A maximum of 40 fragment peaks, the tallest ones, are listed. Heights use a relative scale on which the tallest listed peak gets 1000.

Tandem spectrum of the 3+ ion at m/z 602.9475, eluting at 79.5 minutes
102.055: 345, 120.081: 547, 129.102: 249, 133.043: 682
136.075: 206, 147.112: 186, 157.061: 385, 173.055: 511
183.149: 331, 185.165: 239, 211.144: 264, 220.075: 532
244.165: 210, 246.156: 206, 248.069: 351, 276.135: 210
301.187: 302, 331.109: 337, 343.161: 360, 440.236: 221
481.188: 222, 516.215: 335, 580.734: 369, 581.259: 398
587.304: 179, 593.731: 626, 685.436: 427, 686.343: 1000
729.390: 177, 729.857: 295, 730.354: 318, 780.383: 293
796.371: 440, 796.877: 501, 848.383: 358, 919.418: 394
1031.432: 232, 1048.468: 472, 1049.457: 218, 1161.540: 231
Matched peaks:
246.156 y2 +RA
440.236 y3 +H[Carbamidomethyl]
587.304 y4 +F
848.383 y6 +C[Carbamidomethyl]T
919.418 y7 +A
1048.468 y8 +E
1161.540 y9 +L
686.343 y11++ +PL
729.857 y12++ +S
780.383 y13++ +T
248.069 b2 +C[Carbamidomethyl]S
1031.432 y8-NH3
516.215 y8-NH3++
331.109 b3-H2O
133.043 a1
220.075 a2
183.149 int(PL-CO)
211.144 int(PL)
102.055 immonium E
120.081 immonium F
730.354 y12++ isotope
Rank 1: C[Carbamidomethyl]STSPLLEAC[Carbamidomethyl]TFH[Carbamidomethyl]RA
Reliability: 90%
Lower-ranked matches: none
Modifications: carbamidomethylation on C1, carbamidomethylation on C10 and carbamidomethylation on H13 | Elemental formula: C75H119N23O25S2 | Mass error: +1.0 ppm | Share of listed intensity explained: 56% | Cleavages seen: 10 of 14 | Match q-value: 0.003 | Measured neutral mass: 1805.821 Da

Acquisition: The biological source of the sample is Macaca mulatta. The sample: material: cerebrospinal fluid. The protease here was trypsin. Instrument used: Q Exactive. Fragmentation used: HCD.